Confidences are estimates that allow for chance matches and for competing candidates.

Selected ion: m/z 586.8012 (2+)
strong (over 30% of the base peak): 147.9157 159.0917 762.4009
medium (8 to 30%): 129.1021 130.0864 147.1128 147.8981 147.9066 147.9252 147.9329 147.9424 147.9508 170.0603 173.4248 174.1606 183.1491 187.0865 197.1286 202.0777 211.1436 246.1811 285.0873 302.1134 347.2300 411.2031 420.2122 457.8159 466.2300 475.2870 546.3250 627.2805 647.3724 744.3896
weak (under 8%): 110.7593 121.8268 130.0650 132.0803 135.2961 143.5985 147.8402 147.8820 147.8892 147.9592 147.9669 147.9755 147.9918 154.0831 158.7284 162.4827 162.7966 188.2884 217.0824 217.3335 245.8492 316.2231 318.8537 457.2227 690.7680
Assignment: [Gln->pyro-Glu]-QLWDTAQTVK (0.99)
Formula: C53H81N13O17; Monoisotopic mass: 1171.5873 Da; Mass error: +0.4 ppm; Matched intensity: 48%; Bonds covered: 7 of 9; Order not shown by the fragments: Q1-W3
Annotation:
y1-18	129.1021
y1-17	130.0864
y1	147.1128
immonium W	159.0917
a2	197.1286
int. DT	217.0824
y2	246.1811
int. WD	302.1134
y3	347.2300
b3	411.2031
y8-17^2	466.2300
y4	475.2870
y5	546.3250
b5	627.2805
y6	647.3724
y7-18	744.3896
y7	762.4009

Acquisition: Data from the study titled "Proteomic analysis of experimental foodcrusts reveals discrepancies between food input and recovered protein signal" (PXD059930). The protease here was trypsin. MS/MS on Orbitrap Fusion, fragmentation by HCD.